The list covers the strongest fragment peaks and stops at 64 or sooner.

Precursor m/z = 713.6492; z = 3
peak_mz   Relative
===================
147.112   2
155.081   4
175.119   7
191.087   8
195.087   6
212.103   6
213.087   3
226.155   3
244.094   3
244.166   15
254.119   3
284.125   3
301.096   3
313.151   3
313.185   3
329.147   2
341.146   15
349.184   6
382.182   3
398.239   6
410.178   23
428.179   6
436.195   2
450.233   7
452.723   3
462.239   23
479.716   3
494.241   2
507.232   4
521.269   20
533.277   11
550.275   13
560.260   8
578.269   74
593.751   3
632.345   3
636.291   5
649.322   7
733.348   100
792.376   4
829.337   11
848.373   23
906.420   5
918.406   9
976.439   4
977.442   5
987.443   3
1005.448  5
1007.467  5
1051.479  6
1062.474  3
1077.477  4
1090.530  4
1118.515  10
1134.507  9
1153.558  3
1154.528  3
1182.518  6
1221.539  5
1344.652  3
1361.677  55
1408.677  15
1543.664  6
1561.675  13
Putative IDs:
- HGSGAPAPGGESGTQDPDATSSR: 99%
PTMs: none
Monoisotopic mass: 2137.9261 Da
Precursor error: -0.1 ppm
Matched intensity: 65%
Bonds covered: 15 of 22
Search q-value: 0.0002
Source protein: histidine kinase (barA2, A0ABY3Z8S2)
Residues: 1297-1319
Organism: Streptomyces rimosus
Order not shown by the fragments: H1-G2, S3-A5, P8-E11
Marked peaks: internal PG at 155.081; y1 at 175.119; b2 at 195.087; internal PGG at 212.103; internal DP at 213.087; internal QD at 244.094; b6++ at 254.119; internal PDA at 284.125; internal SGAP at 313.151; internal QDP at 341.146; y3 at 349.184; a5 at 382.182; b5 at 410.178; internal PGGES at 428.179; y4 at 450.233; y9-H2O++ at 479.716; b6 at 507.232; y5 at 521.269; a7 at 550.275; b7-H2O at 560.260; b7 at 578.269; y6 at 636.291; y7 at 733.348; y8 at 848.373; b11 at 918.406; y9 at 976.439; a12 at 977.442; b12-H2O at 987.443; b12 at 1005.448; b13 at 1062.474; y10 at 1077.477; y11 at 1134.507; y12 at 1221.539; y16-H2O at 1543.664; y16 at 1561.675

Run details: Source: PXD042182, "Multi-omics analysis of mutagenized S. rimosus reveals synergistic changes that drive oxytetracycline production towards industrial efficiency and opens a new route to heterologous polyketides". Biological source: Streptomyces rimosus subsp. rimosus. Sample details: material: cells. Digest: trypsin. The spectra were recorded on Q Exactive HF. Fragment peaks have been charge-reduced to 1+ wherever their charge could be determined.